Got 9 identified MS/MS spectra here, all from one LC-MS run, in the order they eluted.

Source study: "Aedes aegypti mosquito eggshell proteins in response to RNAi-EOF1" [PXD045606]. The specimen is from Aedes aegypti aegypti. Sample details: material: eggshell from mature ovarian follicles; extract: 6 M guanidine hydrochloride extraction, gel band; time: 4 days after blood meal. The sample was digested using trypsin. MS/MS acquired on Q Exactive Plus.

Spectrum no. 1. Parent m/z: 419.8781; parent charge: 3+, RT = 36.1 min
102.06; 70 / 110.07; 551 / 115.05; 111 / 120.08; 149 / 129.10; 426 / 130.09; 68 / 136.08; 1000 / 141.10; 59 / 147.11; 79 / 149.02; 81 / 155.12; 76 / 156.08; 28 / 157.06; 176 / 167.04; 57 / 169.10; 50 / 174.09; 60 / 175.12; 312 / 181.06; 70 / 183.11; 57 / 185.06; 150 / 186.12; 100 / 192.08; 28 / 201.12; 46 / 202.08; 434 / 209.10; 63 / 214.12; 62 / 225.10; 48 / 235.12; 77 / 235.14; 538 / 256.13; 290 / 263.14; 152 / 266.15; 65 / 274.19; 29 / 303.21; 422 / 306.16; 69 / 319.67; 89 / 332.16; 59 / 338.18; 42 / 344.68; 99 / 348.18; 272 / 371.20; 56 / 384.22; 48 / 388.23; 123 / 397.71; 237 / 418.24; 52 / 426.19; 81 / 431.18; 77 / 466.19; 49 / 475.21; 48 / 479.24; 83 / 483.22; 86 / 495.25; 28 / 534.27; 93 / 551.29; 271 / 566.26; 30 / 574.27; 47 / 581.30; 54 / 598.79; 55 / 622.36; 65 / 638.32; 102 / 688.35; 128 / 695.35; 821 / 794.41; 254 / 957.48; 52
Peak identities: y1 +R = 175.12, y2 +K = 303.21, y3 +D = 418.24, y4 +Y = 581.30, y5 +G = 638.32, y5++ = 319.67, y6 +G = 695.35, y6++ = 348.18, y7 +V = 794.41, y7++ = 397.71, y8 +Y = 957.48, y8++ = 479.24, b2 +SN = 202.08, b2-NH3 = 185.06, a2 = 174.09, int. GG = 115.05, int. NV-CO = 186.12, int. NV = 214.12, int. VY-CO = 235.14, int. VY = 263.14, immonium Y = 136.08
Likeliest peptide: SNVYVGGYDKR - 99%
PTMs: none | Monoisotopic mass: 1256.6149 Da | Matched intensity: 56%

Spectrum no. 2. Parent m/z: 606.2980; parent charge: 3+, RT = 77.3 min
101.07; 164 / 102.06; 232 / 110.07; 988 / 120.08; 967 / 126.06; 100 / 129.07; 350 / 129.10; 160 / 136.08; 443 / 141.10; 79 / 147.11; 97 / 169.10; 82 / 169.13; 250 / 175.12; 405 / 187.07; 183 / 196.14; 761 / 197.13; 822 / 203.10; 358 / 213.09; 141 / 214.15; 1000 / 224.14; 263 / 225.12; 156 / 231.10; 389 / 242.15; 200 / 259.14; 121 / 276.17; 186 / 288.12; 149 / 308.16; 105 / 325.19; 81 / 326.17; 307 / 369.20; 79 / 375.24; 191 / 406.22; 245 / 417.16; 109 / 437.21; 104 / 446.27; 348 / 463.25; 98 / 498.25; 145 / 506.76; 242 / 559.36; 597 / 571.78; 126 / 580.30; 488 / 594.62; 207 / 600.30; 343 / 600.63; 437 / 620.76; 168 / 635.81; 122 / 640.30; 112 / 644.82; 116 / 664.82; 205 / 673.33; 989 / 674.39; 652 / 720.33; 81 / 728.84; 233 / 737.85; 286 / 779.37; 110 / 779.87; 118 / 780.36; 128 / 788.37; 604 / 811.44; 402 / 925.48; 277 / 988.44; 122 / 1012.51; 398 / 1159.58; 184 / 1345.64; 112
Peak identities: y1 +R = 175.12, y2 +T = 276.17, y3 +V = 375.24, y4 +A = 446.27, y5 +L = 559.36, y6 +D = 674.39, y7 +H = 811.44, y7++ = 406.22, y8 +N = 925.48, y8++ = 463.25, y9 +S = 1012.51, y9++ = 506.76, y10 +F = 1159.58, y10++ = 580.30, y11++ +E = 644.82, y12 +G = 1345.64, y12++ = 673.33, y13++ +E = 737.85, y14++ +T = 788.37, b2 +QI = 242.15, y2-NH3 = 259.14, y9-NH3++ = 498.25, y10-NH3++ = 571.78, y11-H2O++ = 635.81, y12-NH3++ = 664.82, y13-H2O++ = 728.84, y14-H2O++ = 779.37, y14-NH3++ = 779.87, b2-H2O = 224.14, b2-NH3 = 225.12, b3-H2O = 325.19, b3-NH3 = 326.17, b6-H2O = 640.30, b9-H2O = 988.44, b11-H2O++ = 620.76, a1 = 101.07, a2 = 214.15, prec-H2O+++ = 600.30, int. EG = 187.07, int. TE-CO = 203.10, int. TE-H2O = 213.09, int. TE = 231.10, int. TEG = 288.12, int. TEGE = 417.16, immonium E = 102.06, immonium H = 110.07, immonium F = 120.08, prec-H2O+++ M+1 = 600.63
Likeliest peptide: QITEGEFSNHDLAVTR - 99%
PTMs: none | Monoisotopic mass: 1815.8751 Da | Matched intensity: 79%

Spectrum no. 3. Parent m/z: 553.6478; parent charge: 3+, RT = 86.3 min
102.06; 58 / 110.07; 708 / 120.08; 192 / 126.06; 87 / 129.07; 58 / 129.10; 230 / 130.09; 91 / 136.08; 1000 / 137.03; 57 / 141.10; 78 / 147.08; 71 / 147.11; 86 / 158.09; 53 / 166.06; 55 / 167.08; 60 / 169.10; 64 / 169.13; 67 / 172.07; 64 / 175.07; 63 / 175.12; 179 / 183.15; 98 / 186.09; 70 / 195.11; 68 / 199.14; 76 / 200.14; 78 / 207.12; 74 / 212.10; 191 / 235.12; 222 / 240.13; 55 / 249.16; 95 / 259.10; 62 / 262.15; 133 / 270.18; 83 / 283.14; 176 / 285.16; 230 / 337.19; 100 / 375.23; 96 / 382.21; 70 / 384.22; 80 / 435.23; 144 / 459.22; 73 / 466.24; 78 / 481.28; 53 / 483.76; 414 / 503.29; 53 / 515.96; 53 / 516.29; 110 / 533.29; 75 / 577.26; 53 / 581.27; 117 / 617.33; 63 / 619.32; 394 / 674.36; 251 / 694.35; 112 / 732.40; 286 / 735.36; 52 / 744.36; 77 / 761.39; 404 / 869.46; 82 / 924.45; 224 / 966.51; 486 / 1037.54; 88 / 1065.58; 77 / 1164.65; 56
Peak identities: y1 +R = 175.12, y6 = 619.32, y7 +L = 732.40, y8 +H = 869.46, y8++ = 435.23, y9 +P = 966.51, y9++ = 483.76, y10 +V = 1065.58, y10++ = 533.29, y11 +V = 1164.65, y15+++ = 515.96, y1-NH3 = 158.09, a2 = 183.15, int. AVV = 270.18, int. PNA = 283.14, int. NAV = 285.16, int. PNAV = 382.21, int. NAVV = 384.22, int. PNAVV = 481.28, immonium H = 110.07
Likeliest peptide: LPNAVVVPHLGSATQR - 90%
PTMs: none | Monoisotopic mass: 1657.9264 Da | Matched intensity: 41%

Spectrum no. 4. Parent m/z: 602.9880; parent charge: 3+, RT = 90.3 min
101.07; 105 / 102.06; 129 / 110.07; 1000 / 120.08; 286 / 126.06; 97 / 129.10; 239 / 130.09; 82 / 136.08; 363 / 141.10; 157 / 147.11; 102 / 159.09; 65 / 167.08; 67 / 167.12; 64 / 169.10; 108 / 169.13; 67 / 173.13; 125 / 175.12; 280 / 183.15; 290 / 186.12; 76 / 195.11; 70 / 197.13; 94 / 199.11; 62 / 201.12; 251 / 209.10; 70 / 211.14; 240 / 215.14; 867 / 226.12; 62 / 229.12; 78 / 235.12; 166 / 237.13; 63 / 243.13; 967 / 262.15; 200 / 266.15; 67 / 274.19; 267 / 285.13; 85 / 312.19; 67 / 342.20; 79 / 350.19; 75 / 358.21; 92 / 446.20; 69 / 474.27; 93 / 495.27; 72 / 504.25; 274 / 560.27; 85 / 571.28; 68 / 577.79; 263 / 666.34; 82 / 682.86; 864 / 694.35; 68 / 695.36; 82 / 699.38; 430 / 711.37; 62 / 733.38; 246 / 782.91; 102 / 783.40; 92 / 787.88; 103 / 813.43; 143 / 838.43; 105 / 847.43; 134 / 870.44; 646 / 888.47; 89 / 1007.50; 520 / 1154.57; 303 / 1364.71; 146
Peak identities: y1 +R = 175.12, y2 +V = 274.19, y4 +AE = 474.27, y6 +PQ = 699.38, y6++ = 350.19, y7 +N = 813.43, y8 +G = 870.44, y9 +H = 1007.50, y9++ = 504.25, y10 +F = 1154.57, y10++ = 577.79, y12 +PI = 1364.71, y12++ = 682.86, y13++ +T = 733.38, y14++ +V = 782.91, y15++ +E = 847.43, b2 +IE = 243.13, b3 +V = 342.20, y15-H2O++ = 838.43, b13-NH3++ = 694.35, a2 = 215.14, int. VT-CO = 173.13, int. PI-CO = 183.15, int. TP = 199.11, int. VT = 201.12, int. PI = 211.14, int. PQ = 226.12, int. EV = 229.12, int. FH = 285.13, int. TPI = 312.19, int. PIF = 358.21, int. PIFHGN = 666.34, immonium Q = 101.07, immonium E = 102.06, immonium H = 110.07, immonium F = 120.08
Likeliest peptide: IEVTPIFHGNPQAEVR - 99%
PTMs: none | Monoisotopic mass: 1805.9424 Da | Matched intensity: 77%

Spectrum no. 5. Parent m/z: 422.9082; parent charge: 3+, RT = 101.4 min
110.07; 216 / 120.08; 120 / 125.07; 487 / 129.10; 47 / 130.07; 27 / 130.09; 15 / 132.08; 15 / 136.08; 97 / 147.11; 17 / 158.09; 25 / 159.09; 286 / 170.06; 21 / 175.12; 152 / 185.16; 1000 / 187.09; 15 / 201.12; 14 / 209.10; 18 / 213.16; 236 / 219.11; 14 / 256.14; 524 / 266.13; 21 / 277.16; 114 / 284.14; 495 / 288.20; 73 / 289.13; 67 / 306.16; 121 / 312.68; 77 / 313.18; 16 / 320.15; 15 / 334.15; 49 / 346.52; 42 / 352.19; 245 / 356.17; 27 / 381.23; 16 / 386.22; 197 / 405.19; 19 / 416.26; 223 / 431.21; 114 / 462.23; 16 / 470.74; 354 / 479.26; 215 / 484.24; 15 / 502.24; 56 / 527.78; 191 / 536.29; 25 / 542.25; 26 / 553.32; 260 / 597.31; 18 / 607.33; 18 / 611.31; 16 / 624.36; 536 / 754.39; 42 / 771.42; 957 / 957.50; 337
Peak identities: y1 +R = 175.12, y2 +L = 288.20, y3 +Q = 416.26, y4 +H = 553.32, y4++ = 277.16, y5 +A = 624.36, y5++ = 312.68, y6 +F = 771.42, y6++ = 386.22, y7 +W = 957.50, y7++ = 479.26, y8++ +P = 527.78, y8+++ = 352.19, b2 +IV = 213.16, y1-NH3 = 158.09, y4-NH3 = 536.29, y5-NH3 = 607.33, y6-NH3 = 754.39, y7-NH3++ = 470.74, a2 = 185.16, int. AH = 209.10, int. FA = 219.11, int. PW-CO = 256.14, int. HQ = 266.13, int. PW = 284.14, int. WF-CO = 306.16, int. WF = 334.15, int. FAH = 356.17, int. WFA = 405.19, int. PWF = 431.21, int. PWFA = 502.24, int. WFAH = 542.25, immonium H = 110.07, immonium F = 120.08, immonium W = 159.09
Likeliest peptide: IVPWFAHQLR - 99%
PTMs: none | Monoisotopic mass: 1265.7033 Da | Matched intensity: 88%

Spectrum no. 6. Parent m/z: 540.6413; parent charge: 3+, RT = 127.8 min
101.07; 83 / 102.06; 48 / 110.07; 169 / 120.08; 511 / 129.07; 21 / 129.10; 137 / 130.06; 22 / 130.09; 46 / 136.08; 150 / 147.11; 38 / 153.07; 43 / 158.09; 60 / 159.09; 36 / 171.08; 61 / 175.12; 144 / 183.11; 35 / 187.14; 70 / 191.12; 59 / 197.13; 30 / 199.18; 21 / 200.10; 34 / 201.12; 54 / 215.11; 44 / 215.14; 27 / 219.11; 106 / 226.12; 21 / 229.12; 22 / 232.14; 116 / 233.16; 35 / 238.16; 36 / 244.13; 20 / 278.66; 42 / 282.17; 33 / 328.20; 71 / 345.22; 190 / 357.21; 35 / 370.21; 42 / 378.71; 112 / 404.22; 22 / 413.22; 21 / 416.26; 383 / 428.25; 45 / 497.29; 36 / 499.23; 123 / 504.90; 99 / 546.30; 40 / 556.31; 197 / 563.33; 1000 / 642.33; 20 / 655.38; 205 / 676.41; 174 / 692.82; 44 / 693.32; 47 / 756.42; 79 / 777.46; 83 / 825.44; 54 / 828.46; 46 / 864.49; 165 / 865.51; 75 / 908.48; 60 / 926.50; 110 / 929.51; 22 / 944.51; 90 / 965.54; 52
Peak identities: y1 +R = 175.12, y2 +G = 232.14, y3 +L = 345.22, y4 +A = 416.26, y5 +F = 563.33, y5++ = 282.17, y6 +I = 676.41, y7 +T = 777.46, y8 +S = 864.49, y9 +T = 965.54, b2 +KD = 244.13, b3 +I = 357.21, b4 +A = 428.25, b5 +Q = 556.31, b5++ = 278.66, b6 +V = 655.38, b6++ = 328.20, b7 +T = 756.42, b7++ = 378.71, b9 +ST = 944.51, y1-NH3 = 158.09, y2-NH3 = 215.11, y5-NH3 = 546.30, b2-H2O = 226.12, b7-NH3++ = 370.21, b8-H2O = 825.44, b8-H2O++ = 413.22, b9-H2O = 926.50, int. VT-H2O = 183.11, int. TI-CO = 187.14, int. FA-CO = 191.12, int. TI-H2O = 197.13, int. AQ = 200.10, int. VT = 201.12, int. TI = 215.14, int. FA = 219.11, int. DI = 229.12, immonium Q = 101.07, immonium F = 120.08
Likeliest peptide: KDIAQVTSTIFALGR - 99%
PTMs: none | Monoisotopic mass: 1618.9043 Da | Matched intensity: 76% | Species: Aedes aegypti

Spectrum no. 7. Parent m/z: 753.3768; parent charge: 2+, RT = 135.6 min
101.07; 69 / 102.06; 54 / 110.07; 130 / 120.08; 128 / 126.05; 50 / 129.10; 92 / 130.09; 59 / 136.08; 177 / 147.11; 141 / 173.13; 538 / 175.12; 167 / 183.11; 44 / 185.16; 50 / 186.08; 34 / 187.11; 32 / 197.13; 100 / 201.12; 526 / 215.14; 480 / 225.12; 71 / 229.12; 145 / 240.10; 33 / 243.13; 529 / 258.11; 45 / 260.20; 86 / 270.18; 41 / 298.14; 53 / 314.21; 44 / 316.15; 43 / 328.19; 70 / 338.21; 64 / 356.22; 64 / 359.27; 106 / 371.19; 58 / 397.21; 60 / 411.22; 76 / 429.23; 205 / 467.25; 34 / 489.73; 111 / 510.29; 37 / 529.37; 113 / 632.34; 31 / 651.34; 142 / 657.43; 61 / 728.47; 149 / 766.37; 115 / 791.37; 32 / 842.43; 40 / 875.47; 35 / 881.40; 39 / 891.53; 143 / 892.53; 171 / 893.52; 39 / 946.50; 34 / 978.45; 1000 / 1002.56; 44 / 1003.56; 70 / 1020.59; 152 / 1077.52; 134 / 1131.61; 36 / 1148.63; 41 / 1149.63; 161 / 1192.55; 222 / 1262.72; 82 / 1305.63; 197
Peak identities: y1 +R = 175.12, y5 = 651.34, y6 +D = 766.37, y7 +D = 881.40, y8 +P = 978.45, y8++ = 489.73, y9 +V = 1077.52, y10 +D = 1192.55, y11 +I = 1305.63, b2 +TV = 201.12, b3 +I = 314.21, b4 +D = 429.23, b2-H2O = 183.11, b4-H2O = 411.22, b5-H2O = 510.29, a2 = 173.13, int. VP = 197.13, int. LT = 215.14, int. ID = 229.12, int. VID = 328.19, immonium F = 120.08
Likeliest peptide: TVIDVPDDFLTDR - 99%
PTMs: none | Monoisotopic mass: 1504.7409 Da | Matched intensity: 56%
Further peaks fit a co-eluting peptide: ELLEQYAQGIVIK, charge 2, m/z 752.42; its peaks: y1 = 147.11, b2 = 243.13, y2 = 260.20, b3 = 356.22, y3 = 359.27, y5 = 529.37, y6 = 657.43, y7 = 728.47, y8 = 891.53, y10 = 1148.63

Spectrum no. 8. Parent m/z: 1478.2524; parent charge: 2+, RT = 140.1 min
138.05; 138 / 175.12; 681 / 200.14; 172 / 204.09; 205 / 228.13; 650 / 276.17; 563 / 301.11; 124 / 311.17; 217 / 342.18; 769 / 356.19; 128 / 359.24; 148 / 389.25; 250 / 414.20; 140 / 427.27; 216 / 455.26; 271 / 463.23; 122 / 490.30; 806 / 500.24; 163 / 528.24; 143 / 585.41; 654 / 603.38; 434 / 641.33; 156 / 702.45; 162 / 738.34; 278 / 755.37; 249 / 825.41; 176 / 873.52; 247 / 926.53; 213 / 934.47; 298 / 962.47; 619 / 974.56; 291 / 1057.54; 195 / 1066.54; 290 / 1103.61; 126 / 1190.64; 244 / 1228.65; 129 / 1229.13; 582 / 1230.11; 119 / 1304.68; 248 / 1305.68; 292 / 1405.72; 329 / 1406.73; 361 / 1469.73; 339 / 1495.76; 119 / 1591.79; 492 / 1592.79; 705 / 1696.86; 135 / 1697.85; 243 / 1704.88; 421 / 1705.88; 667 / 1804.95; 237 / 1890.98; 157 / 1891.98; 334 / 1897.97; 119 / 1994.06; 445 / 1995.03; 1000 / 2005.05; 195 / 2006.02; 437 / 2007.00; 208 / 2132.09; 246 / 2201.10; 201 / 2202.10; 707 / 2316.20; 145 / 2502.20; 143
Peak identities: y1 +R = 175.12, y3 +AI = 359.24, y5 +LI = 585.41, y8 +PED = 926.53, y15 = 1696.86, b2 +IN = 228.13, b5 +SAN = 500.24, b8 +PLD = 825.41, b9 +H = 962.47, y19-NH3++ = 1057.54, a2 = 200.14, a9 = 934.47, prec-NH3++ = 1469.73, int. PLDH = 463.23, y15 M+1 = 1697.85
Likeliest peptide: INSANPLDHPSITTGYFSNPEDLIAIR - 90%
PTMs: none | Monoisotopic mass: 2954.4774 Da | Matched intensity: 24% | Species: Aedes aegypti
Further peaks fit a co-eluting peptide: VQNINANPVNSVIDATNSETGNVITITR, charge 2, m/z 1477.76; its peaks: y2 = 276.17, b3 = 342.18, y3 = 389.25, b4 = 455.26, y4 = 490.30, y5 = 603.38, y6 = 702.45, y8 = 873.52, y9 = 974.56, y10 = 1103.61, y11 = 1190.64, y12 = 1304.68, y13 = 1405.72, y15 = 1591.79, y16 = 1704.88, y18 = 1890.98

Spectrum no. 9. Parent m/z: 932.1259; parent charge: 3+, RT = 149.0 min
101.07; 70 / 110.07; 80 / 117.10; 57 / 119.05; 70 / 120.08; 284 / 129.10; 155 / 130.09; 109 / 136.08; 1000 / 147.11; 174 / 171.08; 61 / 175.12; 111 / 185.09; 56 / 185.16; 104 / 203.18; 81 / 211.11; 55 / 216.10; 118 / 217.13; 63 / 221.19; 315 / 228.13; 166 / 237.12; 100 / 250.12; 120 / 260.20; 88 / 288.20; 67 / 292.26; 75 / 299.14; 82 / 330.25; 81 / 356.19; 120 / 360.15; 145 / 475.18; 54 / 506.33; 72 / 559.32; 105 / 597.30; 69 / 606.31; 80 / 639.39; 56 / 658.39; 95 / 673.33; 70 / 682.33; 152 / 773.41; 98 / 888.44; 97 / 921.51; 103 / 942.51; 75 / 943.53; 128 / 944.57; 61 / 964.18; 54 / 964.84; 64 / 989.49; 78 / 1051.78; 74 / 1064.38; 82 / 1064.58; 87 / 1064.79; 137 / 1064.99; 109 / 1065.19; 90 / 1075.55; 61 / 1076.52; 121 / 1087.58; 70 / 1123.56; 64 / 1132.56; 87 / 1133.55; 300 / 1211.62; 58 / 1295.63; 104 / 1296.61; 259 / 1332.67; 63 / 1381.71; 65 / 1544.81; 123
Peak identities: y1 +R = 175.12, y2 +L = 288.20, y5 +AAE = 559.32, y6 +V = 658.39, y7 +D = 773.41, y8 +D = 888.44, y9 +T = 989.49, y10 +S = 1076.52, y11 +G = 1133.55, y12 +Y = 1296.61, b11 = 1211.62, b11++ = 606.31, b10-NH3 = 1123.56, b11-H2O++ = 597.30, a1 = 101.07, immonium H = 110.07, immonium F = 120.08, immonium Y = 136.08
Likeliest peptide: QADLVTHFLDASTVYGSTDDVAAELR - 90%
PTMs: none | Monoisotopic mass: 2793.3457 Da | Matched intensity: 41%